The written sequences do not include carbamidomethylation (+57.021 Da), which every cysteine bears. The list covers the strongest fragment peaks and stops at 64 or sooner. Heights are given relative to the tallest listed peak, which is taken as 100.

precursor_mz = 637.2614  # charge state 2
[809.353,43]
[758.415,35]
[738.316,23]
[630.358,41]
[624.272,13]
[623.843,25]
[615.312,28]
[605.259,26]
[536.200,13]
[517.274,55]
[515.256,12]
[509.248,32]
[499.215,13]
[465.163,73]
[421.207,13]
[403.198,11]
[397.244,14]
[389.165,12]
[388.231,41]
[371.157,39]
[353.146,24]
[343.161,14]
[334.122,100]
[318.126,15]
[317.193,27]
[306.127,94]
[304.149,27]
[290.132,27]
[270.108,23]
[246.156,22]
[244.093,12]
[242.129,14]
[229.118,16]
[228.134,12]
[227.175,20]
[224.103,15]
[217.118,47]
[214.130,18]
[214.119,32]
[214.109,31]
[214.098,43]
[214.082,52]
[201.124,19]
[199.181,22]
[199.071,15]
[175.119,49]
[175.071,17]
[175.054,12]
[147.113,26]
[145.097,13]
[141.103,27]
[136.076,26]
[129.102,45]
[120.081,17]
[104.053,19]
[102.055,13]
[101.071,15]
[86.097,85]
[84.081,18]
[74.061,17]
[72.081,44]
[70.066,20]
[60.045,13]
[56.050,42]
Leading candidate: M[Oxidation]WMANDGNYR - 0.75; or MWM[Oxidation]ANDGNYR - 0.25
Fragment matches, assuming the first:
* 104.053 = imm(M)
* 136.076 = imm(Y)
* 175.119 = y1
* 306.127 = a2
* 334.122 = b2
* 389.165 = WMA internal
* 465.163 = b3
* 509.248 = y4
* 536.200 = b4
* 605.259 = prec-CH4SO++
* 624.272 = y5
* 738.316 = y6
* 809.353 = y7

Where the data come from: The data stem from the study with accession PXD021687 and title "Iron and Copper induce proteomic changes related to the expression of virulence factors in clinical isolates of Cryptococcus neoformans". Origin (species): Cryptococcus neoformans VNI. Sample details: strain: clinical isolate 2807 (VNI); material: cytoplasmic protein extract of yeast cells; medium: minimal medium. Proteins were proteolysed with trypsin. What were the spectra measured on? Q Exactive HF.